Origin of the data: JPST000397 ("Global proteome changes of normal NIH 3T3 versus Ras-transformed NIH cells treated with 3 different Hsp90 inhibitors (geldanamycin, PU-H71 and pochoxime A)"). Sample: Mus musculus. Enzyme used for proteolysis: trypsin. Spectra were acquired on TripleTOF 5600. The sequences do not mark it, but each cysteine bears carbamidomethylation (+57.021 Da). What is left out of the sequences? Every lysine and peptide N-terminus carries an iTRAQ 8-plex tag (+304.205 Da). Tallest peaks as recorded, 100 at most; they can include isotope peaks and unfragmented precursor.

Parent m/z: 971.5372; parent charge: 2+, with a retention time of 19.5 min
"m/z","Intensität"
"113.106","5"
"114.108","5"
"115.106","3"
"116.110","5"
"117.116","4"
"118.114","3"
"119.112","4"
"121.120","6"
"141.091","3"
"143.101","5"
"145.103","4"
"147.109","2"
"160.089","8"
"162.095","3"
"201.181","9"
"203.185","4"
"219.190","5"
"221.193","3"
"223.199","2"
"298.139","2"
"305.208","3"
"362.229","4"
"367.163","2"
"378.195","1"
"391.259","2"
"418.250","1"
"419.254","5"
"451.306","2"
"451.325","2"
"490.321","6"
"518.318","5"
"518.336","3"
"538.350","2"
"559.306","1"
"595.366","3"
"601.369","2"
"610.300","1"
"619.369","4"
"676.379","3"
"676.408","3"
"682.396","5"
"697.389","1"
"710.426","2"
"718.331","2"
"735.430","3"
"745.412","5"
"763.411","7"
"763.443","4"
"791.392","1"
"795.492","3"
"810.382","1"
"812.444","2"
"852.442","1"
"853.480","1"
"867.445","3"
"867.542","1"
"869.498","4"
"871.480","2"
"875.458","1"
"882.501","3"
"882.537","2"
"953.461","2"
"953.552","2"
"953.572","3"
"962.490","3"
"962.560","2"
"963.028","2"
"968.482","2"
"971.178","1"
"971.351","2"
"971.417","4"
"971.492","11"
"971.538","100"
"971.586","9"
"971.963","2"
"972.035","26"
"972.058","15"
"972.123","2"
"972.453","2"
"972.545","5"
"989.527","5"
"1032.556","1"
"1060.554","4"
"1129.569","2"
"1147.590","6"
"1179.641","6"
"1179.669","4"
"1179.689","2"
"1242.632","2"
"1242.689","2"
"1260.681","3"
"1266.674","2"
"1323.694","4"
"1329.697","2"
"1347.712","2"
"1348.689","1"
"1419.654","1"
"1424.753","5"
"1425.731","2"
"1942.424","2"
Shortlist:
1. GGVTGSPEASISGSK	almost certain
Monoisotopic mass: 1941.0628 Da; Error: -1.5 ppm; Explained intensity: 61%; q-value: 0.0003; Protein match: AHNAK nucleoprotein (Ahnak, E9Q616); Location: 5499-5513; Organism: Mus musculus; Order taken from the database: P7-E8
Ions assigned:
- 113.11: tag reporter
- 114.11: tag reporter
- 115.11: tag reporter
- 116.11: tag reporter
- 117.12: tag reporter
- 118.11: tag reporter
- 119.11: tag reporter
- 121.12: tag reporter
- 298.14: int. PEA
- 362.23: b(1)
- 391.26: a(2)
- 419.25: b(2)
- 451.33: y(1)
- 490.32: a(3)
- 518.32: b(3)
- 538.35: y(2)
- 595.37: y(3)
- 601.37: b(4)-H2O
- 619.37: b(4)
- 676.38: b(5)
- 682.40: y(4)
- 735.43: a(6)
- 745.41: b(6)-H2O
- 763.41: b(6)
- 795.49: y(5)
- 882.54: y(6)
- 953.55: y(7)
- 963.03: parent-NH3^2+
- 971.54: parent^2+
- 972.04: parent^2+ isotope
- 989.53: b(8)
- 1032.56: a(9)
- 1060.55: b(9)
- 1129.57: b(10)-H2O
- 1147.59: b(10)
- 1179.64: y(9)
- 1260.68: b(11)
- 1266.67: y(10)
- 1323.69: y(11)
- 1329.70: b(12)-H2O
- 1347.71: b(12)
- 1424.75: y(12)